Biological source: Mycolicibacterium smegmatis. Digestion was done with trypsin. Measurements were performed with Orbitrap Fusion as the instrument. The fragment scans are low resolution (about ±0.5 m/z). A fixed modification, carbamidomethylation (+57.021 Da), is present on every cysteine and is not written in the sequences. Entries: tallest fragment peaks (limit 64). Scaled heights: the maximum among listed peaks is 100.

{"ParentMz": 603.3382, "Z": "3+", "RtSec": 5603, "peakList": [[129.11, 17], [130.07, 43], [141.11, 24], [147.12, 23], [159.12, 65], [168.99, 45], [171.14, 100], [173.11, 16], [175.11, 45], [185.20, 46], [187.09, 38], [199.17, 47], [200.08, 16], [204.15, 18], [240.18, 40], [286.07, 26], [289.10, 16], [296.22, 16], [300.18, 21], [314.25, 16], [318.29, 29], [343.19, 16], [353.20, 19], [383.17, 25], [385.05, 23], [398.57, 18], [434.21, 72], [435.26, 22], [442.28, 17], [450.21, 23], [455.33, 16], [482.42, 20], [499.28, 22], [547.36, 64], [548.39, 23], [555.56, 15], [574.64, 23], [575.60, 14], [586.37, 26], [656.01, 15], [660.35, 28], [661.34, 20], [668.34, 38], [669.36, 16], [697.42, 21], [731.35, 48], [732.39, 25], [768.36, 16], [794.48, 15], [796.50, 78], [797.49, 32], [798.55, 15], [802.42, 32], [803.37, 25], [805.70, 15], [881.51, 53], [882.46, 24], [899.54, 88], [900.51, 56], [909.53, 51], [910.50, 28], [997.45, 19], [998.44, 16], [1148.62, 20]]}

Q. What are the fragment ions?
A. 175.11 y1, 434.21 y4, 547.36 y5, 660.35 y6, 731.35 y7, 802.42 y8, 899.54 y9, 450.21 y9++, 286.07 b2, 442.28 b3, 668.34 b5, 796.50 b6, 909.53 b7, 455.33 b7++, 1148.62 b10, 289.10 y2-NH3, 768.36 a6, 159.12 Imm-W, 435.26 y4 iso1, 548.39 y5 iso1, 669.36 b5 iso1, 732.39 y7 iso1, 797.49 b6 iso1, 900.51 y9 iso1, 910.50 b7 iso1

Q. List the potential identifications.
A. VWRPEQLPAALLGAMR
Certainty: high, 99%
Could also be: none in contention

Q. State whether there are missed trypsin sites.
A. No missed sites.

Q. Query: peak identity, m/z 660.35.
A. The m/z 660.35 peak is y6, meaning the last 6 residues (LLGAMR), charge 1+.

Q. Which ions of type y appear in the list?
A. y1, y4, y5, y6, y7, y8 and y9.

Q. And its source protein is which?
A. acetolactate synthase (MSMEI_4545, I7GDW7), residues 180 to 195.